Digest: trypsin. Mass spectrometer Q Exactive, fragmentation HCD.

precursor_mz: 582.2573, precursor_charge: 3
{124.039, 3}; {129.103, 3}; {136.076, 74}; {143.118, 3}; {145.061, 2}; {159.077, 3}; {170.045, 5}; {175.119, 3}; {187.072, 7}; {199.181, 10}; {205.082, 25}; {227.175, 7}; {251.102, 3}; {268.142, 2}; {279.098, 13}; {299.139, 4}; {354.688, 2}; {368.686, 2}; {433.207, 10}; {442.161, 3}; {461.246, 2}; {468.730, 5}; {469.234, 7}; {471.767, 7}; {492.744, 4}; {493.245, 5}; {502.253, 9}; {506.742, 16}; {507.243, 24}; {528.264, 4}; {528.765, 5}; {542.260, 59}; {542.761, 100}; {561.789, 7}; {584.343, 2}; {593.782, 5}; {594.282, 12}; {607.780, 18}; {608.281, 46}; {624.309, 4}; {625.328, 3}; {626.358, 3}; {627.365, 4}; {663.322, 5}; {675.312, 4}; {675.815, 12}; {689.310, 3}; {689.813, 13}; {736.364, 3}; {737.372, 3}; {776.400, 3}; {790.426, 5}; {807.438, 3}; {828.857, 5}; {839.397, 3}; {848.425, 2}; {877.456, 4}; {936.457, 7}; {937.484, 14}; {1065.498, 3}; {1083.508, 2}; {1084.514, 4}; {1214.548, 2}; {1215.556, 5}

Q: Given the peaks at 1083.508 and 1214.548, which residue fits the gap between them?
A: A difference of 131.040 is observed; it matches methionine (M), residue mass 131.040.

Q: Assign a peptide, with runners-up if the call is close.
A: {"(-17.03)-QRPHPHEFAMYYDA": "very high, 99%"}

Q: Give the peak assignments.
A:
ion	m/z
Y immonium	136.08
b9++	542.26
y2	205.08
b10++	607.78
b8++	506.74
b7++	433.21
b4	502.25
y2-H2O	187.07
PHPH internal	469.23
b11++	689.31
YYD internal	442.16
b9-H2O	1065.50
b6	736.36
b10	1214.55
b2	268.14
b6++	368.69
b9	1083.51

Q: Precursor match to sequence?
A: The error is +2.1 ppm relative to the theoretical m/z of 582.2561.

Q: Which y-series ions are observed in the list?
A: y2.

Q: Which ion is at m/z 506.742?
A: m/z 506.742: b8++, the first 8 residues (QRPHPHEF), charge 2+.

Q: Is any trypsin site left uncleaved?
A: Count: 0.